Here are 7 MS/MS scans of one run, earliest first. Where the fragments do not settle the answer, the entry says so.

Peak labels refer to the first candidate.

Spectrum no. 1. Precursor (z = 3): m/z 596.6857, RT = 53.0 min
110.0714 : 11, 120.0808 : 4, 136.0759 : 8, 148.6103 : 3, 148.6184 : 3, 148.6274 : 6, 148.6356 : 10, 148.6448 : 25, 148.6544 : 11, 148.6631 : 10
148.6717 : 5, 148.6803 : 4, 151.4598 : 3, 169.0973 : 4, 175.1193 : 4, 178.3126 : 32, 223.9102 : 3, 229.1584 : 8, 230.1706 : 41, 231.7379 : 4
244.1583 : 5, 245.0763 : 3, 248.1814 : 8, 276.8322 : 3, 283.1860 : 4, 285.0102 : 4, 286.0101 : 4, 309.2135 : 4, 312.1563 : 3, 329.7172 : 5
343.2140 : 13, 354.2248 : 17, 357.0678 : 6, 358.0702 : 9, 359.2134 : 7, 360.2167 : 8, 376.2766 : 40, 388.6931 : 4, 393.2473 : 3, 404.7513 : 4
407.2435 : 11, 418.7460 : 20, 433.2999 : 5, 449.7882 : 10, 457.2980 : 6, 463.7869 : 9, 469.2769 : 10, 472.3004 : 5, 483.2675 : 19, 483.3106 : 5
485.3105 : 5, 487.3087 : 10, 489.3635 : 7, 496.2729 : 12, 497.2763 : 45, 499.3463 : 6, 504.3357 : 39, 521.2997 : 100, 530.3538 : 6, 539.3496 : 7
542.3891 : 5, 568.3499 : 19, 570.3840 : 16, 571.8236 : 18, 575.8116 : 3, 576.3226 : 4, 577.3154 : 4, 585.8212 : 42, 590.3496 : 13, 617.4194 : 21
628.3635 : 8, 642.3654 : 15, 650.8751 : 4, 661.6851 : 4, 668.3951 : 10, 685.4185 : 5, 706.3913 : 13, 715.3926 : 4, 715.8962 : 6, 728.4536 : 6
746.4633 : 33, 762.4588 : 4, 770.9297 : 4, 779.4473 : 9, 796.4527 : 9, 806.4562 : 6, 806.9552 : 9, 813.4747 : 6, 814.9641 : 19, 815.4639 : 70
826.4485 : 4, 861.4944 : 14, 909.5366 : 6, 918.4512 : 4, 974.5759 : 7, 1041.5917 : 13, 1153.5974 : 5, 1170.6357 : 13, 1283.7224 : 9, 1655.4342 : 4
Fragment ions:
mz,ion
376.2766,y1 +K(tmt)
504.3357,y2 +Q
617.4194,y3 +L
309.2135,y3^2
746.4633,y4 +E
861.4944,y5 +D
974.5759,y6 +L
229.1584,b2^2 +(tmt)-AR
685.4185,b4 +VE
343.2140,b4^2
813.4747,b5 +Q
407.2435,b5^2
463.7869,b6^2 +L
1041.5917,b7 +D
521.2997,b7^2
1170.6357,b8 +E
585.8212,b8^2
1283.7224,b9 +L
642.3654,b9^2
706.3913,b10^2 +Q
487.3087,y2-NH3
244.1583,y2-NH3^2
728.4536,y4-H2O
539.3496,b3-NH3
668.3951,b4-NH3
796.4527,b5-NH3
909.5366,b6-NH3
1153.5974,b8-NH3
590.3496,precursor-H2O^3
245.0763,int DE
230.1706,cleaved tag
Putative peptide: (tmt)-ARVEQLDELQK(tmt) at M+1 (0.99)
Calculated monoisotopic mass: 1786.0354 Da
Intensity explained: 46%
Cleavages seen: 8 of 10
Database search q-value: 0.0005

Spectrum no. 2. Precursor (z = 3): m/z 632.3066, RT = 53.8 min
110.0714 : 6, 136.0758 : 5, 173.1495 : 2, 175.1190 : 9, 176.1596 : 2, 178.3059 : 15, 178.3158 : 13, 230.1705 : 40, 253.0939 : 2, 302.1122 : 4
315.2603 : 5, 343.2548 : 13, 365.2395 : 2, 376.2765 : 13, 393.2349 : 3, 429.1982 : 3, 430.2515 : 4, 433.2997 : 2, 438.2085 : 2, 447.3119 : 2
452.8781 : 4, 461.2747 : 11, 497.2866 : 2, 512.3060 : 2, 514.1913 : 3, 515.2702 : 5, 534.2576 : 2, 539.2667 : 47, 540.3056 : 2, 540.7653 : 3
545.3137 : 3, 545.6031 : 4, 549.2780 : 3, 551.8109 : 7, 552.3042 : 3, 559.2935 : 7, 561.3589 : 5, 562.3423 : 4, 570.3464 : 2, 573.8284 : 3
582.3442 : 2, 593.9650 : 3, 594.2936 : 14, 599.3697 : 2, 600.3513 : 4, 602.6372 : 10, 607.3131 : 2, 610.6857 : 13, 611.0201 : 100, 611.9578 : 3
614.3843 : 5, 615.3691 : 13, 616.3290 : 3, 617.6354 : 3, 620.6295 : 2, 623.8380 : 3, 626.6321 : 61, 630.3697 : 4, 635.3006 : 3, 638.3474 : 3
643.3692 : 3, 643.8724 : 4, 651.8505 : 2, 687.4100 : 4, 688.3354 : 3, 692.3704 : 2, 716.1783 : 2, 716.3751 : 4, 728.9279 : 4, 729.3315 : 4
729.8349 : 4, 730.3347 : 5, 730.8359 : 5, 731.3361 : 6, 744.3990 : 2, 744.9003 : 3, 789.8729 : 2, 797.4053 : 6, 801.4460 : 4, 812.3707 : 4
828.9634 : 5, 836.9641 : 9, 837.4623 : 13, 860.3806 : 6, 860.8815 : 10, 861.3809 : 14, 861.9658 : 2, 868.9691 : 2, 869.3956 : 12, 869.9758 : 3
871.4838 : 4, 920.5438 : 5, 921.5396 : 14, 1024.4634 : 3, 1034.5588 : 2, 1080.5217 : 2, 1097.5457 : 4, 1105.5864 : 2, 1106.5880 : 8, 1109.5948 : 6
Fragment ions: no assignments
Putative peptide: no reliable match

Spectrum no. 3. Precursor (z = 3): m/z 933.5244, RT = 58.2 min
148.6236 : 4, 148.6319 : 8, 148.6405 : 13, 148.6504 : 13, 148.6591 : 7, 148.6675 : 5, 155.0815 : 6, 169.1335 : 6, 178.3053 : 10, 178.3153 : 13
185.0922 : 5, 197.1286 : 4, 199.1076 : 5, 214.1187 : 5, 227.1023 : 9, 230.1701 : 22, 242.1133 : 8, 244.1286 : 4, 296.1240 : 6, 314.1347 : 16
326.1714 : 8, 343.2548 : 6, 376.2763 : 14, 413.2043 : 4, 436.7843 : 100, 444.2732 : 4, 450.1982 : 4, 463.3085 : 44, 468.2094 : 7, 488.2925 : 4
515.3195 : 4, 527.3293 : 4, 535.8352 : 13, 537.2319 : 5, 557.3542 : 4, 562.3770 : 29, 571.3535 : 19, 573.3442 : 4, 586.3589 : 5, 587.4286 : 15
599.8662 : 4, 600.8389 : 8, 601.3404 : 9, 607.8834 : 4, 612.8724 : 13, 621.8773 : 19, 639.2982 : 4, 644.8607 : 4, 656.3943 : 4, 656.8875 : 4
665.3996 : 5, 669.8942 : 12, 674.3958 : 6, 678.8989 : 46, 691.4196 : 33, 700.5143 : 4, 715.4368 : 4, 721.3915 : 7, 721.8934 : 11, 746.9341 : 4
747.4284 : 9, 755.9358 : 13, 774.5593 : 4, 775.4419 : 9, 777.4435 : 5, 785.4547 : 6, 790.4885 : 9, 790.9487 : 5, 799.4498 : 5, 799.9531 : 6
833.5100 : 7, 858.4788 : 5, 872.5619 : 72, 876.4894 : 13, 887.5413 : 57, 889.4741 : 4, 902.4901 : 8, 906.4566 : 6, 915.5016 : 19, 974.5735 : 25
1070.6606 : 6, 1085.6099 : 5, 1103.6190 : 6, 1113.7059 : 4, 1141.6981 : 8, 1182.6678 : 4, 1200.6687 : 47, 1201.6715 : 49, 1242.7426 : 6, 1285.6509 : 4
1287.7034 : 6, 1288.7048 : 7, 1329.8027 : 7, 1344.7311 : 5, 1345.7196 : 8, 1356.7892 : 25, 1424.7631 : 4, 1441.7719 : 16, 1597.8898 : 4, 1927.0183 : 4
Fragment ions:
mz,ion
376.2763,y1 +K(tmt)
463.3085,y2 +S
562.3770,y3 +V
691.4196,y4 +E
790.4885,y5 +V
887.5413,y6 +P
444.2732,y6^2
974.5735,y7 +S
1103.6190,y8 +E
1200.6687,y9 +P
600.8389,y9^2
1287.7034,y10 +S
1344.7311,y11 +G
1441.7719,y12 +P
721.3915,y12^2
587.4286,b1 +(tmt)-K(tmt)
700.5143,b2 +L
872.5619,b4 +GD
436.7843,b4^2
1070.6606,b6 +PT
535.8352,b6^2
1141.6981,b7 +A
571.3535,b7^2
1242.7426,b8 +T
621.8773,b8^2
1356.7892,b9 +N
678.8989,b9^2
755.9358,b11^2 +PG
1597.8898,b12 +S
799.4498,b12^2
674.3958,y4-NH3
1085.6099,y8-H2O
1182.6678,y9-H2O
612.8724,b8-H2O^2
669.8942,b9-H2O^2
746.9341,b11-H2O^2
747.4284,b11-NH3^2
1113.7059,a7
155.0815,int PG
169.1335,int PV-CO
185.0922,int SP
197.1286,int PV
199.1076,int PT
227.1023,int PE
242.1133,int PGS
296.1240,int DPT-H2O
314.1347,int DPT
326.1714,int PVE
413.2043,int ESPV
468.2094,int PGSPE
639.2982,int PESPVE
230.1701,cleaved tag
601.3404,y9^2 isotope
721.8934,y12^2 isotope
799.9531,b12^2 isotope
1201.6715,y9 isotope
1288.7048,y10 isotope
Putative peptide: (tmt)-K(tmt)LGDPTATNPGSPESPVEVSK(tmt) at M+1 (0.99)
Calculated monoisotopic mass: 2796.5478 Da
Intensity explained: 77%
Cleavages seen: 18 of 20
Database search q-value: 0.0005

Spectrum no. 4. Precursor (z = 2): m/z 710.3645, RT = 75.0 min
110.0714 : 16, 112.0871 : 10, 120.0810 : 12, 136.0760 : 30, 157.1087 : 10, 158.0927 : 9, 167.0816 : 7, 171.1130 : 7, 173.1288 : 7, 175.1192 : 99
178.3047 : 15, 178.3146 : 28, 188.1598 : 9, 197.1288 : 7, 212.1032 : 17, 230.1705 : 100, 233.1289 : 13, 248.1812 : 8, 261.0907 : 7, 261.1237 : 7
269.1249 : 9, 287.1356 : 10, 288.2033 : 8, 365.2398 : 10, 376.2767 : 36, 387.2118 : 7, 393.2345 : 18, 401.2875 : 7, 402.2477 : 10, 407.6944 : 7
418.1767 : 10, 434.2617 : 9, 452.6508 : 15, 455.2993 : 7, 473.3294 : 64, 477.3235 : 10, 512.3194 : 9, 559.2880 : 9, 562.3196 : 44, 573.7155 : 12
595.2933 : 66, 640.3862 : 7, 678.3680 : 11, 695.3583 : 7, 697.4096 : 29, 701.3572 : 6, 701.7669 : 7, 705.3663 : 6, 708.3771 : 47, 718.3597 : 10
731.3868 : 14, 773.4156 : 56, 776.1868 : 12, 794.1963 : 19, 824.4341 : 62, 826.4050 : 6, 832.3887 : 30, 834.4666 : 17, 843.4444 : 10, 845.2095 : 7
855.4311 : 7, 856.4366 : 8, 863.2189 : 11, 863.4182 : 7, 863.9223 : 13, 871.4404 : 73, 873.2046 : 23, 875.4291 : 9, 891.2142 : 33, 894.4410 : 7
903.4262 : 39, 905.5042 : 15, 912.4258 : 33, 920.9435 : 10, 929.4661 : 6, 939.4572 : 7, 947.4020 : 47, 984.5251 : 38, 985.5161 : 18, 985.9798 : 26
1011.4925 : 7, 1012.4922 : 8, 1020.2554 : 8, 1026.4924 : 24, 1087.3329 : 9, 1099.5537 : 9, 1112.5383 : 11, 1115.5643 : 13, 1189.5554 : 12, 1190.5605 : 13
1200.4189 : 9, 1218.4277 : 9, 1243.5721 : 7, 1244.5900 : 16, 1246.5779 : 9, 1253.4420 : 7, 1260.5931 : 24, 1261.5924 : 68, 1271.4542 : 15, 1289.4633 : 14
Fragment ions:
mz,ion
175.1192,y1 +R
824.4341,y6
939.4572,y7 +D
1026.4924,y8 +S
393.2345,b1 +(tmt)-Y
595.2933,b3 +SD
708.3771,b4 +L
871.4404,b5 +Y
984.5251,b6 +L
1115.5643,b7 +M
157.1087,y1-H2O
158.0927,y1-NH3
287.1356,y2-NH3
418.1767,y3-NH3
365.2398,a1
843.4444,a5
701.3572,precursor-NH3^2
112.0871,imm(R-NH3)
136.0760,imm(Y)
230.1705,cleaved tag
Putative peptide: (tmt)-YSDLYLMER at M+1 (0.99)
Calculated monoisotopic mass: 1417.7114 Da
Intensity explained: 35%
Cleavages seen: 8 of 8
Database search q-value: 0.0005

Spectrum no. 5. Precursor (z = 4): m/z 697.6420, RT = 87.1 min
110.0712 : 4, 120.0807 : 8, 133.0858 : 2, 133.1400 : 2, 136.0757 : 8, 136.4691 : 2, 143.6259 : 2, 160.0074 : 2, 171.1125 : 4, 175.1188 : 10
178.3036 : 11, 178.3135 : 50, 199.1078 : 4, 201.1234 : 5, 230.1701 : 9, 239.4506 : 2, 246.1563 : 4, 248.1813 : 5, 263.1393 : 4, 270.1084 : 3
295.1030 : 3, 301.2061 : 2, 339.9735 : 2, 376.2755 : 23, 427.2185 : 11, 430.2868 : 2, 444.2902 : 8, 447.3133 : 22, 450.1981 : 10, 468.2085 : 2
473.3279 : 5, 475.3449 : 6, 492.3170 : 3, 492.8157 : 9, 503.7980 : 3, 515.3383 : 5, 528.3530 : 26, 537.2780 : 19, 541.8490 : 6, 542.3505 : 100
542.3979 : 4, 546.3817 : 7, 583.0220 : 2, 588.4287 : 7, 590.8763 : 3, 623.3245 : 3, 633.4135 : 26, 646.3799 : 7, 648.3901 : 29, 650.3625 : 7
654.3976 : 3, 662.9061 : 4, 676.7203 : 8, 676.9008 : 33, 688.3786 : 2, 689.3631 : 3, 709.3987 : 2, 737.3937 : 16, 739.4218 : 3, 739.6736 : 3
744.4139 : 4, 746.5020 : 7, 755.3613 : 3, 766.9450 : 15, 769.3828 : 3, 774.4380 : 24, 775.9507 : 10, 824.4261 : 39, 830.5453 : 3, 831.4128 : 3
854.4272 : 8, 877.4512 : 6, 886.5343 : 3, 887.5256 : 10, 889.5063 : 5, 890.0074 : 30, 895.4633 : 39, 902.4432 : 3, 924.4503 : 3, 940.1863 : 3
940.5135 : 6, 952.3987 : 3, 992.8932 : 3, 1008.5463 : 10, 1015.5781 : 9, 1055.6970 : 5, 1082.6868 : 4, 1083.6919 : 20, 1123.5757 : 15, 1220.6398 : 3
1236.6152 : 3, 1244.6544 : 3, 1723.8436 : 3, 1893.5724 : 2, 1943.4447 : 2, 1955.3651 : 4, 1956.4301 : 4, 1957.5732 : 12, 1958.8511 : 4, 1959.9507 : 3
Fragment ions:
mz,ion
175.1188,y1 +R
246.1563,y2 +A
537.2780,y4 +YQ
650.3625,y5 +L
737.3937,y6 +S
824.4261,y7 +S
895.4633,y8 +A
1008.5463,y9 +I
1123.5757,y10 +D
830.5453,b4
444.2902,b5^2 +G
492.8157,b6^2 +P
1083.6919,b7 +V
542.3505,b7^2
590.8763,b8^2 +P
648.3901,b9^2 +N(deam)
676.9008,b10^2 +G
775.9507,b12^2 +PT
890.0074,b14^2 +LD
877.4512,y8-H2O
766.9450,b12-H2O^2
1055.6970,a7
171.1125,int PT-CO
199.1078,int PT
201.1234,int SL
270.1084,int PN(deam)G
427.2185,int PTLD
468.2085,int PN(deam)GPT
136.0757,imm(Y)
230.1701,cleaved tag
Putative peptide: (tmt)-K(tmt)GVSGPVPN(deam)GPTLDIASSLYQAR at M+1 (0.90)
Calculated monoisotopic mass: 2785.5380 Da
Intensity explained: 52%
Cleavages seen: 17 of 22

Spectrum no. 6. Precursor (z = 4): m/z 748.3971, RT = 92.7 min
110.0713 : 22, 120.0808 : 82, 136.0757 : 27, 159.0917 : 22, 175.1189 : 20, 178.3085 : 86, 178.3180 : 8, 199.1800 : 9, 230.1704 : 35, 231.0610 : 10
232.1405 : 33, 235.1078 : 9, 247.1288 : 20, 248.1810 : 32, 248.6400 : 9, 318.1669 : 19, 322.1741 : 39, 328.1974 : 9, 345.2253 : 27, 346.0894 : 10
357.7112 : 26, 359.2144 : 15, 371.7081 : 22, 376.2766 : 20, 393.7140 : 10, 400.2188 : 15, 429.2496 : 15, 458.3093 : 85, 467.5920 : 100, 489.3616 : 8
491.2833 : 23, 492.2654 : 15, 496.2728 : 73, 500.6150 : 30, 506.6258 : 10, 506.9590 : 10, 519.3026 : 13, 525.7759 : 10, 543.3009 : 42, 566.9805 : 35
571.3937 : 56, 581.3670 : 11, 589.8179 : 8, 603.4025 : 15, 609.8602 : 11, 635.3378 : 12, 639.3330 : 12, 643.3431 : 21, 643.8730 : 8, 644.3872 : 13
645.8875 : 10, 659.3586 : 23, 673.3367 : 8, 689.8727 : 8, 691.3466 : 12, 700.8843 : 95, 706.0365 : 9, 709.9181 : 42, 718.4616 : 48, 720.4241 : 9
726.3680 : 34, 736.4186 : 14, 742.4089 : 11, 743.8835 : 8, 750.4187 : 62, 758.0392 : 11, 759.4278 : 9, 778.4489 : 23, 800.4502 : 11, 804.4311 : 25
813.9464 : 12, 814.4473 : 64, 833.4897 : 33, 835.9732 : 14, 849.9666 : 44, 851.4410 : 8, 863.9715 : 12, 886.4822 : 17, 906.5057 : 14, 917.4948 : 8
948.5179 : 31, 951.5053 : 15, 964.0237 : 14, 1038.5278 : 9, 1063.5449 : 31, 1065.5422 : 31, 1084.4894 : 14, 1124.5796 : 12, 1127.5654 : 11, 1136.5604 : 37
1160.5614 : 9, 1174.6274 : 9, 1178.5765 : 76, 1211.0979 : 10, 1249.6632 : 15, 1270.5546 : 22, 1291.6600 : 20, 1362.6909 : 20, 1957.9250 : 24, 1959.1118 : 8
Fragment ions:
mz,ion
175.1189,y1 +R
232.1405,y2 +G
345.2253,y3 +I
458.3093,y4 +L
571.3937,y5 +I
718.4616,y6 +F
833.4897,y7 +D
948.5179,y8 +D
1063.5449,y9 +D
1178.5765,y10 +D
1291.6600,y11 +L
1362.6909,y12 +A
1124.5796,y18^2
359.2144,b1 +(tmt)-E
496.2728,b2 +H
248.6400,b2^2
643.3431,b3 +F
322.1741,b3^2
742.4089,b4 +V
371.7081,b4^2
400.2188,b5^2 +G
429.2496,b7^3 +EK(tmt)
700.8843,b8^2 +D
467.5920,b8^3
750.4187,b9^2 +V
500.6150,b9^3
814.4473,b10^2 +Q
543.3009,b10^3
849.9666,b11^2 +A
566.9805,b11^3
906.5057,b12^2 +L
964.0237,b13^2 +D
1136.5604,b16^2 +DDD
758.0392,b16^3
328.1974,y3-NH3
1160.5614,y10-H2O
673.3367,y12-NH3^2
1127.5654,b16-H2O^2
231.0610,int DD
346.0894,int DDD
659.3586,int GEK(tmt)D
110.0713,imm(H)
120.0808,imm(F)
230.1704,cleaved tag
Putative peptide: (tmt)-EHFVGEK(tmt)DVQALDDDDFILIGR at M+1 (0.99)
Calculated monoisotopic mass: 2988.5598 Da
Intensity explained: 62%
Cleavages seen: 20 of 21
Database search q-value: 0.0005

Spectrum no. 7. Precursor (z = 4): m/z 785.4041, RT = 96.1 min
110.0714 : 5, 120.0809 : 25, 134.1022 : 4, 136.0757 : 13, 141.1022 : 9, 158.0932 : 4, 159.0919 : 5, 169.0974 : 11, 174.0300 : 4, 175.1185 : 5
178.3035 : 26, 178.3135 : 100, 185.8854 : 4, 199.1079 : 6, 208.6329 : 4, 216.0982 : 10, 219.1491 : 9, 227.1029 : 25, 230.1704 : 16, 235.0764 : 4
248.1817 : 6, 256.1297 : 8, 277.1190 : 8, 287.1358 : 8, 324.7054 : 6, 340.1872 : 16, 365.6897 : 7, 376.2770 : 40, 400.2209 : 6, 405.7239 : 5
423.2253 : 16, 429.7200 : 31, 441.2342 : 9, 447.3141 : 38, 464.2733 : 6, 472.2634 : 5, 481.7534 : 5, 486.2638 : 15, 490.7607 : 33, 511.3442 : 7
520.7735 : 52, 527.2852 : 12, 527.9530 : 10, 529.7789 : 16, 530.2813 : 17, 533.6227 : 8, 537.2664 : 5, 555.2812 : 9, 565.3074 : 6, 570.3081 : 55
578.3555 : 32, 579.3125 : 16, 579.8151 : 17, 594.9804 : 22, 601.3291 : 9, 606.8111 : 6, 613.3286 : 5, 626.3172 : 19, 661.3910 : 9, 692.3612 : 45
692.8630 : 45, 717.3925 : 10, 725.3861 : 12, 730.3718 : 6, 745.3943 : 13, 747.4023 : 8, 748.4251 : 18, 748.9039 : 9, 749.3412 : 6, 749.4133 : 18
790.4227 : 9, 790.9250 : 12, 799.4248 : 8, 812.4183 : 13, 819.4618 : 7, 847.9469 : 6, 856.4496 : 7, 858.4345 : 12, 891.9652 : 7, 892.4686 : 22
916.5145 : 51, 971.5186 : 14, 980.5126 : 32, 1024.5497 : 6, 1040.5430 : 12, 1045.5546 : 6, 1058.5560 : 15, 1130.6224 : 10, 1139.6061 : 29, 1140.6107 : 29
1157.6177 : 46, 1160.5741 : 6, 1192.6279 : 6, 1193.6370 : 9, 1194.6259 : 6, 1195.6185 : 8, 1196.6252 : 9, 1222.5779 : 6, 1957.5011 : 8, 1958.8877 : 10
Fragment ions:
mz,ion
376.2770,y1 +K(tmt)
447.3141,y2 +A
578.3555,y3 +M
725.3861,y4 +M(ox)
812.4183,y5 +S
980.5126,y7 +PA
490.7607,y7^2
555.2812,y8^2 +E
464.2733,b2 +(tmt)-AY
601.3291,b3 +H
730.3718,b4 +E
365.6897,b4^2
858.4345,b5 +Q
429.7200,b5^2
971.5186,b6 +L
486.2638,b6^2
1058.5560,b7 +S
529.7789,b7^2
1157.6177,b8 +V
579.3125,b8^2
692.3612,b10^2 +PE
748.9039,b11^2 +I
799.4248,b12^2 +T
661.3910,y4-CH4SO
748.4251,y5-CH4SO
819.4618,y6-CH4SO
916.5145,y7-CH4SO
481.7534,y7-H2O^2
1045.5546,y8-CH4SO
1192.6279,y9-CH4SO
1040.5430,b7-H2O
520.7735,b7-H2O^2
1139.6061,b8-H2O
570.3081,b8-H2O^2
790.4227,b12-H2O^2
141.1022,int PA-CO
169.0974,int PA
199.1079,int PE-CO
227.1029,int PE
235.0764,int SM(ox)
256.1297,int PAS
277.1190,int FE
340.1872,int PEI
441.2342,int PEIT
110.0714,imm(H)
120.0809,imm(F)
136.0757,imm(Y)
230.1704,cleaved tag
530.2813,b7^2 isotope
579.8151,b8^2 isotope
692.8630,b10^2 isotope
790.9250,b12-H2O^2 isotope
1140.6107,b8-H2O isotope
1193.6370,y9-CH4SO isotope
Putative peptide: (tmt)-AYHEQLSVPEITN(deam)AVFEPASM(ox)MAK(tmt) (0.85)
Calculated monoisotopic mass: 3137.5819 Da
Intensity explained: 67%
Cleavages seen: 17 of 23

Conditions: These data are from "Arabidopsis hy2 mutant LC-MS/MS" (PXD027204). The sample was taken from Arabidopsis thaliana. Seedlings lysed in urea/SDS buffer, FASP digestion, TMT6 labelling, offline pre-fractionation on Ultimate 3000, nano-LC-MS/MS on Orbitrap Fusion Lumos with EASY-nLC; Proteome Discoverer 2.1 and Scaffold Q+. Sample details: strain: Col-4; material: seedlings; genotype: wild type; medium: half-strength Murashige and Skoog, 1% sucrose, agar; fraction: 5. The protein sample was treated with trypsin for digestion. Instrument used: Orbitrap Fusion Lumos. Fragmentation used: HCD.